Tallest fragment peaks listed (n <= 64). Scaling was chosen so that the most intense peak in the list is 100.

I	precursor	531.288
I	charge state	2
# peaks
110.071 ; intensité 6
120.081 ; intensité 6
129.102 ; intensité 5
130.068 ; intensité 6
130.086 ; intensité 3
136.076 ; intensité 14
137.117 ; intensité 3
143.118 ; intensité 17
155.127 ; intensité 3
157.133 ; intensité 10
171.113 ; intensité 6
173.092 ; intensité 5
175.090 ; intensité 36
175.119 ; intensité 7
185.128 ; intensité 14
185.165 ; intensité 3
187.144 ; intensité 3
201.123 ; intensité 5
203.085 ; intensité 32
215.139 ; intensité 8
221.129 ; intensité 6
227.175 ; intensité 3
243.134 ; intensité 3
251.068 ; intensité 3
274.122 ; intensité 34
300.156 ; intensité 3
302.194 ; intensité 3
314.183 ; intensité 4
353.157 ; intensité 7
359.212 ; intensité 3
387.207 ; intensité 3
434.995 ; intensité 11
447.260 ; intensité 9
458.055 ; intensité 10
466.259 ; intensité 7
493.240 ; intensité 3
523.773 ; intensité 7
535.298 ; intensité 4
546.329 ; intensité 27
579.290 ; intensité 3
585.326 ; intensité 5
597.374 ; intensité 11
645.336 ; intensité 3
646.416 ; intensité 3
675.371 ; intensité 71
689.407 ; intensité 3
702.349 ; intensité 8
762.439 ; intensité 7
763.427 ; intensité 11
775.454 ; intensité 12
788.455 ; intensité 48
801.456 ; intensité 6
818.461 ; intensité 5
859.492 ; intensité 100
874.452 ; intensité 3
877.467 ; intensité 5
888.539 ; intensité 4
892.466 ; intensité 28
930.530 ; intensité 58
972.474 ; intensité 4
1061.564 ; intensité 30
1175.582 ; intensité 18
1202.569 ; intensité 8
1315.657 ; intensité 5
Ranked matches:
1. MAALEVYVR(+10) 99%
Modifications: a heavy SILAC label on R9
Monoisotopic mass: 1060.5615 Da
Matched intensity: 61%
Bond coverage: 7 of 8
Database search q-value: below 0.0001
Protein match: Acetyl-CoA carboxylase 1 (ACACA, Q13085)
Measured neutral mass: 1060.561 Da
Stretches of unproven order: Y7-V8
Fragment ions:
  136.076 immonium Y
  175.090 a2
  185.128 y1
  203.085 b2
  215.139 internal LE-CO
  243.134 internal LE
  274.122 b3
  359.212 a4
  387.207 b4
  447.260 y3
  546.329 y4
  675.371 y5
  788.455 y6
  859.492 y7
  930.530 y8
  1061.564 prec

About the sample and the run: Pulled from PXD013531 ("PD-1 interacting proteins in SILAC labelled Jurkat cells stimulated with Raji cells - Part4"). Sample from Homo sapiens. Digested with trypsin. Which instrument? Orbitrap Fusion Lumos. The peak lists were processed by MaxQuant, which moves fragments of known charge to their 1+ m/z.